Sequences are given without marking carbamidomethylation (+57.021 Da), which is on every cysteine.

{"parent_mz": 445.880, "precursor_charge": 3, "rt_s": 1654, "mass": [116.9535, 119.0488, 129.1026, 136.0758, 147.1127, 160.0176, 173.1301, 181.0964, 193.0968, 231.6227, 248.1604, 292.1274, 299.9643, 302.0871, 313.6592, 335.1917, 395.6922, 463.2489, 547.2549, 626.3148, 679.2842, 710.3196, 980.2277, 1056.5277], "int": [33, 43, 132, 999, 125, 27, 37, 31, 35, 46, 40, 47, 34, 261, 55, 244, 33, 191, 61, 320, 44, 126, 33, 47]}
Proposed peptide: M(ox)KDVGYYQSTK (confidence 99%)
PTMs: oxidation on M1 | Chemical formula: C58H90N14O20S | Matched intensity: 77% | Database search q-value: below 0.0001 | Protein's organism: Liquorilactobacillus hordei | Order not shown by the fragments: M1-G5
Marked peaks:
147.1127  y(1)
248.1604  y(2)
335.1917  y(3)
463.2489  y(4)
626.3148  y(5)
313.6592  y(5)^2+
547.2549  b(5)
710.3196  b(6)
129.1026  y(1)-18
292.1274  YQ internal
136.0758  immonium Y

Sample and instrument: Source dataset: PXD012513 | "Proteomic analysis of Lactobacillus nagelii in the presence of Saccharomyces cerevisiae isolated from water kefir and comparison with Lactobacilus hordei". The sample: organism: Liquorilactobacillus hordei; strain: TMW 1.1822; material: whole culture cells; treatment: none (single culture); time: 10 hour; medium: water kefir medium. Digestion was done with trypsin. Setup: Q Exactive HF, HCD.